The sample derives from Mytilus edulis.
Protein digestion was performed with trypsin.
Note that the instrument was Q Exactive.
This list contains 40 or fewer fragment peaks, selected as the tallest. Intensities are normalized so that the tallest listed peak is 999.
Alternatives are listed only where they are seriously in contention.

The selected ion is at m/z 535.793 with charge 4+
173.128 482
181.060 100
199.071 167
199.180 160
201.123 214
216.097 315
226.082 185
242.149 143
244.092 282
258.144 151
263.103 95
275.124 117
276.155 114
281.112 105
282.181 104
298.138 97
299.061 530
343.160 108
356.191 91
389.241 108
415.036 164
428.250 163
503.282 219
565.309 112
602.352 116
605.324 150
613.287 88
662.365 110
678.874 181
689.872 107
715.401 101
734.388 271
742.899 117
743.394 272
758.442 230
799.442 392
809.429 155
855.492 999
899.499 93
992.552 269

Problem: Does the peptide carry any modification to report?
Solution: No, nothing to report.

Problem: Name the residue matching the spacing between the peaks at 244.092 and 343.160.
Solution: Gap 99.068: valine (V), residue mass 99.068.

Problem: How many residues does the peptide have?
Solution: Number of residues: 19.

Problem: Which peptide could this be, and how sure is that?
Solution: NEVSILQNLHHPGVVNLEK, 0.99

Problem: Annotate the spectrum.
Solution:
m/z 276.155: y2
m/z 389.241: y3
m/z 503.282: y4
m/z 602.352: y5
m/z 758.442: y7
m/z 855.492: y8
m/z 428.250: y8^2
m/z 992.552: y9
m/z 565.309: y10^2
m/z 678.874: y12^2
m/z 742.899: y13^2
m/z 799.442: y14^2
m/z 899.499: y16^2
m/z 244.092: b2
m/z 343.160: b3
m/z 258.144: y2-H2O
m/z 734.388: y13-NH3^2
m/z 226.082: b2-H2O
m/z 216.097: a2
m/z 173.128: internal-SI-CO
m/z 201.123: internal-SI
m/z 242.149: internal-LQ
m/z 275.124: internal-HH
m/z 356.191: internal-LQN

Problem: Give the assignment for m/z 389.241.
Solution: Identity of m/z 389.241: y3 - the last 3 residues (LEK), charge 1+.

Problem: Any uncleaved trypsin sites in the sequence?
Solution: Missed sites: 0.